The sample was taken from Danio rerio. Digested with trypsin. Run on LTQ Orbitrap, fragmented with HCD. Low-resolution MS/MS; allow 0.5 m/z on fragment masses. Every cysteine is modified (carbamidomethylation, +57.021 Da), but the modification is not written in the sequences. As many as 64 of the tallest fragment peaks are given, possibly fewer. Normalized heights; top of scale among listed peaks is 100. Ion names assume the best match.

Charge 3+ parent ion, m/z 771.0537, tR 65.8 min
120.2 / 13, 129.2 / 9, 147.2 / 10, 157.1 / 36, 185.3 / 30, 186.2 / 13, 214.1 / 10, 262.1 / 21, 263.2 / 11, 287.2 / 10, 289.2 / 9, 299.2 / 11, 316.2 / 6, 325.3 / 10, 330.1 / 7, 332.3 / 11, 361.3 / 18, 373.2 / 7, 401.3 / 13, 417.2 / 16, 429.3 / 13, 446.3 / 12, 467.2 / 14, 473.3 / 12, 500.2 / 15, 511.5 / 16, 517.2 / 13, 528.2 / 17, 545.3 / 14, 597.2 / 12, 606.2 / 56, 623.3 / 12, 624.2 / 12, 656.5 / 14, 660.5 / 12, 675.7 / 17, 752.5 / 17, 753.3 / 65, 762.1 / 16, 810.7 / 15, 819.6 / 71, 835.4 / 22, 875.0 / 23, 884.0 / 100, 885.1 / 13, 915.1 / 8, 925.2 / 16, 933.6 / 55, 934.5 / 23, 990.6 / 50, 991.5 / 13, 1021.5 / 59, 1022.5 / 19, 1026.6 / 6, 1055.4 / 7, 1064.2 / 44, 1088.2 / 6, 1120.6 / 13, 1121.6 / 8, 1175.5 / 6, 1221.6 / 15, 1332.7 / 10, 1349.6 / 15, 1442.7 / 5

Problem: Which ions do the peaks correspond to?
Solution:
ion	m/z
y1 +K	147.2
y5	606.2
y7 +TK	835.4
y9 +SV	1021.5
y9++	511.5
y11 +TV	1221.6
y12 +Q	1349.6
y12++	675.7
y14++ +CQ	819.6
y15++ +E	884.0
y16++ +V	933.6
y17++ +N	990.6
y18++ +F	1064.2
b2 +AL	185.3
b4 +FN	446.3
b5 +V	545.3
y12-NH3	1332.7
y15-H2O++	875.0
b5-NH3	528.2
a2	157.1
y10 or y19++	1120.6
immonium F	120.2
y9 isotope	1022.5

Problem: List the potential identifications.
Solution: ALFNVECQQTVSVTKPCTTK
Chance of being right: 99%

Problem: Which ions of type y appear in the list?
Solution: y1, y5, y7, y9, y11, y12, y14, y15, y16, y17 and y18.